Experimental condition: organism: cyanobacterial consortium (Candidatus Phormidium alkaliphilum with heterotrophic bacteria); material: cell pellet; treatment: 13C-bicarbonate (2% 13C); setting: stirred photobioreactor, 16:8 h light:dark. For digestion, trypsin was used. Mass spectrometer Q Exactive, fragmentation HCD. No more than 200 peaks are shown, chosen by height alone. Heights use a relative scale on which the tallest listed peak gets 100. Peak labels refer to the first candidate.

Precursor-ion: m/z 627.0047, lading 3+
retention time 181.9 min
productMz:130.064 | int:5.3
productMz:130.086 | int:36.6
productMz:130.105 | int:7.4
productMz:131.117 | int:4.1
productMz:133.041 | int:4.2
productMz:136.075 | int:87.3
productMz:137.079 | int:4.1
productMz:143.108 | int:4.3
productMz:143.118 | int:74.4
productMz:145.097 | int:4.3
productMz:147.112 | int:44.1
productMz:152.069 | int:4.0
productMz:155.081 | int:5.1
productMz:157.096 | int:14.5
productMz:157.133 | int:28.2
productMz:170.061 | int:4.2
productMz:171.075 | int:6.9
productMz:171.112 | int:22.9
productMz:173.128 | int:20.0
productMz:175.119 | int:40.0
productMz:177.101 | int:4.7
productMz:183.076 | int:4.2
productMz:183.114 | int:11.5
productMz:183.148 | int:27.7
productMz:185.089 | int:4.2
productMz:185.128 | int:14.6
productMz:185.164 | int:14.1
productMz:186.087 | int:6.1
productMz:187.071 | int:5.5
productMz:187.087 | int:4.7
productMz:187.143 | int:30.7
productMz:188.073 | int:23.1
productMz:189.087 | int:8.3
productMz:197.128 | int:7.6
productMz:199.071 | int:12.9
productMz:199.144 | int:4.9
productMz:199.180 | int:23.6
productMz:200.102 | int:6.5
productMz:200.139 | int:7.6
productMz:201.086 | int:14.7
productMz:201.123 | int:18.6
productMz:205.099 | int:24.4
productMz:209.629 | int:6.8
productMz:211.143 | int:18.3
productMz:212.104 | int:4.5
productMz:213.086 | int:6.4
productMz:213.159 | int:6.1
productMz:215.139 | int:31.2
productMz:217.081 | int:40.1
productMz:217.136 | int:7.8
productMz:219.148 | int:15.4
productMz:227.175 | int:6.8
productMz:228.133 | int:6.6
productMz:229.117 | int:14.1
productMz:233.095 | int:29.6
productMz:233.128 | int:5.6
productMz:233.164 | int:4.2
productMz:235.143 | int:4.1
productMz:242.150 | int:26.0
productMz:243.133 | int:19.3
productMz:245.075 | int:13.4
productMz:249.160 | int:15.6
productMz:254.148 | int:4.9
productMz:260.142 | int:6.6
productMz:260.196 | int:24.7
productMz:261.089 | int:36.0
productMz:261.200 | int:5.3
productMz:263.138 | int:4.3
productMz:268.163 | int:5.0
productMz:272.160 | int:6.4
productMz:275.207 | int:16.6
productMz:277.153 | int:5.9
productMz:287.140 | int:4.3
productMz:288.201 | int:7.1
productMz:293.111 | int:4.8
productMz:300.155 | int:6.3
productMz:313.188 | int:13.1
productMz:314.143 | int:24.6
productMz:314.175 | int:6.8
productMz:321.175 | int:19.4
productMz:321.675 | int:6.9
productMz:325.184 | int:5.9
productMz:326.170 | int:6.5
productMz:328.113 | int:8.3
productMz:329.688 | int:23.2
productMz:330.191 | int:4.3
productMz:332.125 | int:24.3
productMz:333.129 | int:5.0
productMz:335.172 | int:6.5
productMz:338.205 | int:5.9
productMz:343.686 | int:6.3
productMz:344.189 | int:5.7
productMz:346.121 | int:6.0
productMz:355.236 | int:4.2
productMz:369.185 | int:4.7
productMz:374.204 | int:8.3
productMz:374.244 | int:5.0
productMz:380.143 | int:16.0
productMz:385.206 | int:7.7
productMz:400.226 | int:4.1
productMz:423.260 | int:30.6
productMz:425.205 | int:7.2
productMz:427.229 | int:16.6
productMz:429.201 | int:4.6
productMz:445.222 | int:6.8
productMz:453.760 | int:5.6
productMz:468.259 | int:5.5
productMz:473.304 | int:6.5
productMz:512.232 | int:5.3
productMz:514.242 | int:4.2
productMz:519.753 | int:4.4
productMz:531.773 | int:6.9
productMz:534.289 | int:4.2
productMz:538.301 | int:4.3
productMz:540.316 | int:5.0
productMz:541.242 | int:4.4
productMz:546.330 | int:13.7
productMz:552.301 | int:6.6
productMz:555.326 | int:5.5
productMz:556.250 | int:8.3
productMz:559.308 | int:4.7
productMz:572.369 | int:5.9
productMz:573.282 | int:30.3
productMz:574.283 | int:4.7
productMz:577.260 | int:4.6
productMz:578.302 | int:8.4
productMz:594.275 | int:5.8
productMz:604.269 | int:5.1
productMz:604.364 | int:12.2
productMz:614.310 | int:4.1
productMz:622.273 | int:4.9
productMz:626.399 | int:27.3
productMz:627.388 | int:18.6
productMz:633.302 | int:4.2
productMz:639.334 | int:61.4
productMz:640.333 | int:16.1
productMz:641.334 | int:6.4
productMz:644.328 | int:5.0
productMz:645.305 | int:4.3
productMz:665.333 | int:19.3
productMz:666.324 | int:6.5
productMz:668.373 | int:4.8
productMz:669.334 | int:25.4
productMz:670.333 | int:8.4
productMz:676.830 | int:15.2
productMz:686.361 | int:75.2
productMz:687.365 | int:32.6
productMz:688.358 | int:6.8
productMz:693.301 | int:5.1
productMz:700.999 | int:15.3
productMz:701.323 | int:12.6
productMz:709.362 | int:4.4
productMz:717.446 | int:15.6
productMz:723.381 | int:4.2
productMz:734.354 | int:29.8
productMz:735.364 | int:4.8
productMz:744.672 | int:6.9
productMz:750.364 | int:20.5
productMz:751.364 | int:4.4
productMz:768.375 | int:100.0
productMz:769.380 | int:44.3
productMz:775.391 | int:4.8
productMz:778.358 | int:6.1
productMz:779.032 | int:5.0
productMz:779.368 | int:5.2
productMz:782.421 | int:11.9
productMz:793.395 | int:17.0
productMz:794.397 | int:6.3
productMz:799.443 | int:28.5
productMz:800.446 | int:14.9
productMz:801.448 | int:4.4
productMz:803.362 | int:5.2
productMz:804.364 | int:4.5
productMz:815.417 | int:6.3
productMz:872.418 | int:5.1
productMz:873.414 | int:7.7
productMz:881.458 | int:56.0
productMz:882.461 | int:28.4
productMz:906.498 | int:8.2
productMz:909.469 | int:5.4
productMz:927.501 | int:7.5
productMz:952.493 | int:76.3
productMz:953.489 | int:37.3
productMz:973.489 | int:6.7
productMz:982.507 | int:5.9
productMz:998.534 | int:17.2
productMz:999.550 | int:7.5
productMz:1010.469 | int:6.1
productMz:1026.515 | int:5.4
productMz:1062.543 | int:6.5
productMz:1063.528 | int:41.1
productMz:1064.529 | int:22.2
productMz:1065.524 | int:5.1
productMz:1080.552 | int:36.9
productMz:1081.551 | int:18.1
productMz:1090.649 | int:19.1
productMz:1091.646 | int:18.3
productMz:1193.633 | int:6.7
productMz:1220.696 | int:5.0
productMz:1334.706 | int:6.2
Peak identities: y1 +K (147.112) | y2 +L (260.196) | y3 +Y (423.260) | y4 +E (552.301) | y5 +S (639.334) | y6 +E (768.375) | y7 +I (881.458) | y8 +A (952.493) | y9 +Q (1080.552) | y10 +I (1193.633) | b2 +MK (260.142) | b4 +GQ (445.222) | b5 +Q (573.282) | b5^2 (287.140) | b6 +I (686.361) | b6^2 (343.686) | b7 +I (799.443) | b7^2 (400.226) | b8 +Q (927.501) | b9 +A (998.534) | y1-NH3 (130.086) | y4-H2O (534.289) | y6-H2O (750.364) | y9-H2O (1062.543) | y9-NH3 (1063.528) | y9-H2O^2 (531.773) | b5-NH3 (556.250) | b6-NH3 (669.334) | b6-NH3^2 (335.172) | b7-NH3 (782.421) | internal-AI-CO (157.133) | internal-AI (185.128) | internal-GQ (186.087) | internal-ES-CO (189.087) | internal-ES-H2O (199.071) | internal-II-CO (199.180) | internal-QA (200.102) | internal-IE-CO (215.139) | internal-ES (217.081) | internal-II (227.175) | internal-QI (242.150) | internal-IE (243.133) | internal-YL-CO (249.160) | internal-YL (277.153) | internal-EY (293.111) | internal-IQA (313.188) | internal-GQQ (314.143) | internal-ESE-H2O (328.113) | internal-ESE (346.121) | internal-SEY (380.143) | internal-GQQI (427.229) | immonium Y (136.075) | immonium Y+i (137.079) | y2+i (261.200) | b6^2+i (344.189) | b5+i (574.283) | y5+i (640.333) | y5+2i (641.334) | b6-NH3+i (670.333) | b6+i (687.365) | y6-H2O+i (751.364) | y6+i (769.380) | b7+i (800.446) | b7+2i (801.448) | y7+i (882.461) | y8+i (953.489) | y9-NH3+i (1064.529) | y9-NH3+2i (1065.524) | y9+i (1081.551)
Candidates: {"MKGQQIIQAIESEYLK": 0.99}
PTMs: none
Formula: C83H139N21O26S
Monoisotopic mass: 1877.9921 Da
Mass error: +0.1 ppm
Matched intensity: 53%
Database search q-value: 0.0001
Measured neutral mass: 1877.992 Da
Stretches of unproven order: M1-K2, G3-Q4